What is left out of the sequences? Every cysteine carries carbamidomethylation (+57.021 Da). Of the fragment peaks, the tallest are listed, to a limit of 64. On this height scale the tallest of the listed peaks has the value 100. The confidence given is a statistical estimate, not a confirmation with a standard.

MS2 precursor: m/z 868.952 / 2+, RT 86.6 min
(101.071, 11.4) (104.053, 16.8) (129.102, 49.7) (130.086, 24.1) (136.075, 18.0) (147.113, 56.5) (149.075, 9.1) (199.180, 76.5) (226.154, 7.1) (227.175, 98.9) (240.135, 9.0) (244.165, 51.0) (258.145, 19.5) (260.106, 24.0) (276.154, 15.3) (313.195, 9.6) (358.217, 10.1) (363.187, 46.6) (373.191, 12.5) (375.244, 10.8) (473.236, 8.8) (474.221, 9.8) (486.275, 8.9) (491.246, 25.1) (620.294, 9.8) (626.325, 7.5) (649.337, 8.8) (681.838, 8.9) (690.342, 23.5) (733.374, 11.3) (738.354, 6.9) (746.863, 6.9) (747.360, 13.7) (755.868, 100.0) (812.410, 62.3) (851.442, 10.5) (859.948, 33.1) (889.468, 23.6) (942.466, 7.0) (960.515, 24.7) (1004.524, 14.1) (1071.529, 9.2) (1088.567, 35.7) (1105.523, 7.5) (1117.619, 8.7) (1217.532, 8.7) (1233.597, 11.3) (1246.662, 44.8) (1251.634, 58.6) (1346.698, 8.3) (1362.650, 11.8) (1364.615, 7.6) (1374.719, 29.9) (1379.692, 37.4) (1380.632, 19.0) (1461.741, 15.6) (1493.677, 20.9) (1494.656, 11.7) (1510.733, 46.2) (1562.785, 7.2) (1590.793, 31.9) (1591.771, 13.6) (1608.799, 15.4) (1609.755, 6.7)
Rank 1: ILMQYQARLEQSEK, 99%
Formula: C75H125N21O24S
Calculated mass: 1735.8927 Da
Share of listed intensity explained: 82%
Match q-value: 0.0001
Protein's organism: Homo sapiens
Precursor neutral mass: 1735.889 Da
Order not shown by the fragments: none
Peaks accounted for:
755.868 y12++
227.175 b2
199.180 a2
812.410 y13++
1251.634 y10
147.113 y1
129.102 y1-H2O
363.187 y3
1510.733 y12
1246.662 b10
1379.692 y11
1088.567 y9
859.948 p-H2O++
1590.793 b13
1374.719 b11
491.246 y4
960.515 y8
130.086 y1-NH3
260.106 int. MQ
889.468 y7
690.342 y11++
258.145 y2-H2O
136.075 immonium Y
104.053 immonium M
1461.741 b12
276.154 y2
1004.524 b8
747.360 y12-NH3++
373.191 int. LMQ
1362.650 y11-NH3
101.071 immonium Q
733.374 y6
358.217 b3
474.221 y4-NH3
620.294 y5
486.275 b4
681.838 y11-NH3++
649.337 b5
473.236 y4-H2O
1117.619 b9
626.325 y10++
746.863 y12-H2O++

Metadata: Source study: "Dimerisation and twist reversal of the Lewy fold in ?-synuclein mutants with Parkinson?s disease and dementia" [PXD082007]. Sample organism: Homo sapiens. Experimental condition: material: brain; extract: sarkosyl-insoluble fraction; method: label-free LC-MS/MS, Q Exactive Plus. The protease used was trypsin. Peptides were fragmented with HCD.